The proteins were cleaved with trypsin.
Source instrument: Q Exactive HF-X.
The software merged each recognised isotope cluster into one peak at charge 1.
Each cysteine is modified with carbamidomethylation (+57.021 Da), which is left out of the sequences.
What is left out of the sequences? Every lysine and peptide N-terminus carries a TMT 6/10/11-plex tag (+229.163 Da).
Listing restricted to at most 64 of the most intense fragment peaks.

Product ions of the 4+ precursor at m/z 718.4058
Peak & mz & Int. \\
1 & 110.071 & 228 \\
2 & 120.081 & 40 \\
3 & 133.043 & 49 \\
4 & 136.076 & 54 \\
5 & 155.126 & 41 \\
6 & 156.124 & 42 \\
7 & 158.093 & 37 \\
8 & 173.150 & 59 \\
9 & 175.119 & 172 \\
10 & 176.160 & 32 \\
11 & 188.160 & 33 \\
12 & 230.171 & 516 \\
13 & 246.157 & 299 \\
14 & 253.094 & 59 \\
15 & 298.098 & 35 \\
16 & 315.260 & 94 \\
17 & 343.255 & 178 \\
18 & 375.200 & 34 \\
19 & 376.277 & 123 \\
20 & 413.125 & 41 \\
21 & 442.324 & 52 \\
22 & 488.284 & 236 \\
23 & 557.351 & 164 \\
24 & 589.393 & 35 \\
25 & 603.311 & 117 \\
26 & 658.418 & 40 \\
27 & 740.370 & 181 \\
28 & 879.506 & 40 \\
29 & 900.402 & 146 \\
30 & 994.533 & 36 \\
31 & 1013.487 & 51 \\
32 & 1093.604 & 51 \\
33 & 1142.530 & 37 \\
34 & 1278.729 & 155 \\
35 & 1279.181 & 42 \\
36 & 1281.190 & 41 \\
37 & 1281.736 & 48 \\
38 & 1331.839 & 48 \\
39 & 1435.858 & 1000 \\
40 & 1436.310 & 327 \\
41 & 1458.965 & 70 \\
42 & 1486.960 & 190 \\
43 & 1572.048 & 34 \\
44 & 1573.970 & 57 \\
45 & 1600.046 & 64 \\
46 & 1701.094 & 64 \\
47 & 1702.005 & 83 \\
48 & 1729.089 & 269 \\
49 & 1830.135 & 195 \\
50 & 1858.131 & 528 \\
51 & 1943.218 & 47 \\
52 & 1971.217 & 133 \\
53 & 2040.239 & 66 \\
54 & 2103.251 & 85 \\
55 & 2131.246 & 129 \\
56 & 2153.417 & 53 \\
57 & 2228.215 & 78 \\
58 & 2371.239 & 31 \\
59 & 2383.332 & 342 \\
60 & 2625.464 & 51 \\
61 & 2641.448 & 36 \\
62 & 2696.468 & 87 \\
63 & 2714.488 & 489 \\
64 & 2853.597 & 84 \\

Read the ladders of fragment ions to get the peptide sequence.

The uncharged mass of the precursor at m/z 718.4058 (4+) is 2869.594 Da.

The y ladder begins at 19.018 (water plus a proton) and is read from the C-terminus:
y1 175.119: +156.101 = R
y2 246.157: +71.038 = A
y3 375.200: +129.043 = E
y4 488.284: +113.084 = L/I
y5 603.311: +115.027 = D
y6 740.370: +137.059 = H
y7 900.402: +160.032 = C(+57.02)
y8 1013.487: +113.085 = L/I
y9 1142.530: +129.043 = E
From the last y ion up to MH+: 1728.07 = residues left unassigned

b ions read from the N-terminal end; the starting point is a proton (1.007):
b1 343.255: +342.248 = L/I with the terminal +229.16
b? 1486.960: +1143.705 = residues left unassigned
b? 1600.046: +113.086 = L/I
b? 1729.089: +129.043 = E
b? 1858.131: +129.042 = E
b? 1971.217: +113.086 = L/I
b? 2131.246: +160.029 = C(+57.02)
b? 2383.332: +252.086 = tentatively D + H, order unknown
b? 2625.464: +242.132 = tentatively E + L/I, order unknown
Whole peptide (MH+, less water) minus the last b ion: 227.13 = tentatively A + R, or L/I + N, or Q + V, order unknown

Combined: L{1143.705}LEELCHDLEAR. These steps give only the mass of each gap. Mass does not tell L from I, so L stands for either.

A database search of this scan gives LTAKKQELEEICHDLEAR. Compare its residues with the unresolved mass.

Gap 1143.705 -> TAK[TMT6plex]K[TMT6plex]QE (1143.702)
The peptide's calculated mass is 2869.594 Da.

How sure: 99%
Fragment ions: 175.119 y1 +R, 246.157 y2 +A, 375.200 y3 +E, 488.284 y4 +L, 603.311 y5 +D, 740.370 y6 +H, 900.402 y7 +C, 1013.487 y8 +I, 1142.530 y9 +E, 343.255 b1 +L, 1486.960 b7, 1600.046 b8 +L, 1729.089 b9 +E, 1858.131 b10 +E, 1971.217 b11 +I, 2131.246 b12 +C, 2383.332 b14 +HD, 2625.464 b16 +LE, 158.093 y1-NH3, 315.260 a1, 1458.965 a7, 1572.048 a8, 1701.094 a9, 1830.135 a10, 1943.218 a11, 2103.251 a12, 253.094 internal HD, 298.098 internal CH, 413.125 internal CHD, 110.071 imm H, 133.043 imm C(cam), 230.171 cleaved tag